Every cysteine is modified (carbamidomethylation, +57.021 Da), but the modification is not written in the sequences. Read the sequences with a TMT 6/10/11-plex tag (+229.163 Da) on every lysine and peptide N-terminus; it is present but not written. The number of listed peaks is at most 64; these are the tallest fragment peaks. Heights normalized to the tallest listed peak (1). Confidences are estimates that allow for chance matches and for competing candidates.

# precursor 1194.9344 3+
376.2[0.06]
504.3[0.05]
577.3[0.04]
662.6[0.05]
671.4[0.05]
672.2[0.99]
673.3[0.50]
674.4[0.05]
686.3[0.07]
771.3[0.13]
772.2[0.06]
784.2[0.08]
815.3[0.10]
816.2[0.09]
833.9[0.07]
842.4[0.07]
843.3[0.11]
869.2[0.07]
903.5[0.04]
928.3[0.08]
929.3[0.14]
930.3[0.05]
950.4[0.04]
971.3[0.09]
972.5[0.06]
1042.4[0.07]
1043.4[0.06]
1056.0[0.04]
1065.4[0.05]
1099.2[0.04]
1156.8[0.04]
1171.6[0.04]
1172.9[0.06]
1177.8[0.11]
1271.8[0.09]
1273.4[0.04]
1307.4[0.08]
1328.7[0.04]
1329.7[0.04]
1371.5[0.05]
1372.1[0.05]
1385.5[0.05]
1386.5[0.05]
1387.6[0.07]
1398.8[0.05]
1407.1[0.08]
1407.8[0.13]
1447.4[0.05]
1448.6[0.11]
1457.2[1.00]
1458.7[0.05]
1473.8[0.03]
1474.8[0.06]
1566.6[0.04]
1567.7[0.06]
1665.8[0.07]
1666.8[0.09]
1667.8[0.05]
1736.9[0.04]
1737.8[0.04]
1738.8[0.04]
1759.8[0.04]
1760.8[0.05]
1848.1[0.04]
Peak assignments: y1 +K 376.2 | y2 +Q 504.3 | y4 +PA 672.2 | y5 +V 771.3 | y6 +A 842.4 | y7 +E 971.3 | y8 +A 1042.4 | y9 +E 1171.6 | y12 +GGT 1386.5 | y16 1759.8 | b4 686.3 | b5 +E 815.3 | b6 +I 928.3 | b7 +H 1065.4 | b11 1566.6 | b11++ 784.2 | b12 +V 1665.8 | b13 +A 1736.9 | b18++ 1099.2 | b25++ 1407.1 | y15-NH3++ or y15-H2O++ 843.3 | y4 isotope 673.3 | y5 isotope 772.2 | y7 isotope 972.5 | b13 isotope 1737.8
Proposed peptide: DEIVEIHEENEVASGTQSGGTEAEAVPAQK (0.99)
Mods: only the fixed ones
Molecular formula: C145[13C]8H246N38[15N]2O58
Mass error: +2.1 ppm
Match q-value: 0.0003
Protein match: A-kinase anchor protein 12 (AKAP12, Q02952)
Observed mass: 3581.781 Da

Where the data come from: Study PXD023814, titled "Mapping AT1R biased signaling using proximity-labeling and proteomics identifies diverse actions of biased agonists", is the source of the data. The sample was prepared from Homo sapiens. The sample: material: cells (streptavidin-enriched proximity-labeled proteins); genotype: doxycycline-inducible AT1R-APEX overexpression; extract: biotin-streptavidin enrichment; method: TMT multiplexed labeling, Orbitrap. Peptides were produced with trypsin as the protease. The fragments were produced by CID. Expect fragment mass errors of up to 0.5 m/z.